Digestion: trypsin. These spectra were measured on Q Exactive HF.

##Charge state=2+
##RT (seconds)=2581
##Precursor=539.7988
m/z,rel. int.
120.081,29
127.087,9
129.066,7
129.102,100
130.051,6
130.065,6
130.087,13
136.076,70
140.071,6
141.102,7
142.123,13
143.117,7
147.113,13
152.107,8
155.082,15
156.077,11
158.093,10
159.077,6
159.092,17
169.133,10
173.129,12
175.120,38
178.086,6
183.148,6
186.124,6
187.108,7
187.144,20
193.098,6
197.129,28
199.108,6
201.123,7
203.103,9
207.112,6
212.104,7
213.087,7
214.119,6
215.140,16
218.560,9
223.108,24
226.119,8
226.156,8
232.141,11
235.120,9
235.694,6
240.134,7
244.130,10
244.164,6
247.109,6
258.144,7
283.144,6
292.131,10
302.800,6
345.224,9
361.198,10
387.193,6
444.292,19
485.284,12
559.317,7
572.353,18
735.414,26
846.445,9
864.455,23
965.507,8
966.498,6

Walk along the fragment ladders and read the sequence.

From precursor m/z 539.7988 and charge 2+, the neutral mass comes to 1077.583 Da.

y series | from C-terminus | start H2O + H+ (19.018):
y1 175.120: +156.102 = R
y2 232.141: +57.021 = G
y3 345.224: +113.083 = L/I
y4 444.292: +99.068 = V
y5 572.353: +128.061 = Q
y6 735.414: +163.061 = Y
y7 864.455: +129.041 = E
y8 965.507: +101.052 = T
Last y ion to whole peptide (MH+): 113.08 = L/I

So the match is LTEYQVIGR, and its mass works out to 1077.582 Da. The mass differences alone cannot distinguish L from I.

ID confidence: secure
Identified fragments: 136.076 -> Imm-Y, 158.093 -> y1-NH3, 175.120 -> y1, 187.144 -> a2, 197.129 -> b2-H2O, 215.140 -> b2, 232.141 -> y2, 345.224 -> y3, 444.292 -> y4, 572.353 -> y5, 735.414 -> y6, 846.445 -> y7-H2O, 864.455 -> y7, 965.507 -> y8